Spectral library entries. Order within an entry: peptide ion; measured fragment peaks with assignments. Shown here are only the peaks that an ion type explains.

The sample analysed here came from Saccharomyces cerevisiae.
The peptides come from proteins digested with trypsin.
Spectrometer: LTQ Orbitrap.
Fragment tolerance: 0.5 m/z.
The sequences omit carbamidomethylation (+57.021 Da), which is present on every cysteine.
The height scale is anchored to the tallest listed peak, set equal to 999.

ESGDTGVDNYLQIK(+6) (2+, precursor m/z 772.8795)
371.11 (139) b4-H2O
472.26 (351) b5-H2O
490.36 (284) b5 or y4-NH3
507.36 (205) y4
529.08 (254) b6-H2O
578.91 (201) y10 2+
646.17 (245) b7
670.45 (114) y5
708.47 (144) y13 2+
764.10 (93) p-H2O 2+
784.47 (101) y6
899.61 (999) y7
900.55 (76) y7 isotope
980.57 (75) y8-H2O
998.53 (152) y8
1055.66 (737) y9
1139.65 (157) y10-NH3
Estimated confidence: 99%